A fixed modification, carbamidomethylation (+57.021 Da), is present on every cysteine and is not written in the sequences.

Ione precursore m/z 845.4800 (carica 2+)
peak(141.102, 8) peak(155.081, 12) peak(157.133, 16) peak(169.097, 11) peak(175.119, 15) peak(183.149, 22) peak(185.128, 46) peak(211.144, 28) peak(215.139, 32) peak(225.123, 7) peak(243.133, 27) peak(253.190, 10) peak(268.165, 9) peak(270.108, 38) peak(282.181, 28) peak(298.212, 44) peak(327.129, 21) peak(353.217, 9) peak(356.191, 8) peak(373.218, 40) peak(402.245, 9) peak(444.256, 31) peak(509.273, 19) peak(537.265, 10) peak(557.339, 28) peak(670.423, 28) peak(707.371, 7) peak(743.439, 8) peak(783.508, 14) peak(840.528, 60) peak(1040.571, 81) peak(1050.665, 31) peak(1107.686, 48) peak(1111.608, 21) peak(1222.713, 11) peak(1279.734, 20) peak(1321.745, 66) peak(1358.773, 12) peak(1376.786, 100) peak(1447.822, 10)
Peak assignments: 175.12 [y1 +R], 373.22 [y3 +PT], 444.26 [y4 +A], 557.34 [y5 +L], 670.42 [y6 +I], 783.51 [y7 +L], 840.53 [y8 +G], 1050.67 [y10 +PI], 1107.69 [y11 +G], 1222.71 [y12 +D], 1279.73 [y13 +G], 1376.79 [y14 +P], 1447.82 [y15 +A], 243.13 [b2 +EL], 356.19 [y3-NH3], 1358.77 [y14-H2O], 225.12 [b2-H2O], 215.14 [a2], 141.10 [internal AP-CO], 155.08 [internal PG], 157.13 [internal LA-CO], 169.10 [internal AP], 183.15 [internal PI-CO], 185.13 [internal LA], 211.14 [internal PI], 268.17 [internal GPI], 270.11 [internal PGD], 282.18 [internal LAP], 298.21 [internal ILA], 327.13 [internal PGDG], 537.27 [internal PGDGPI]
Peptide call: ELAPGDGPIGLILAPTR, probability 99%
Modifications: none
Monoisotopic mass: 1688.9461 Da
Mass error: -0.4 ppm
Matched intensity: 78%
Cleavages seen: 13 of 16
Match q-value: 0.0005

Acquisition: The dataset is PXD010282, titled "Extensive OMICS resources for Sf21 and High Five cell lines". The study covers Spodoptera frugiperda and Trichoplusia ni. Sample conditions: strain: Sf21; material: cells; extract: tryptic peptides, high pH reversed-phase prefractionated; method: MaxQuant Andromeda peak list, HCD FTMS. Protein cleavage by trypsin. The software merged each recognised isotope cluster into one peak at charge 1.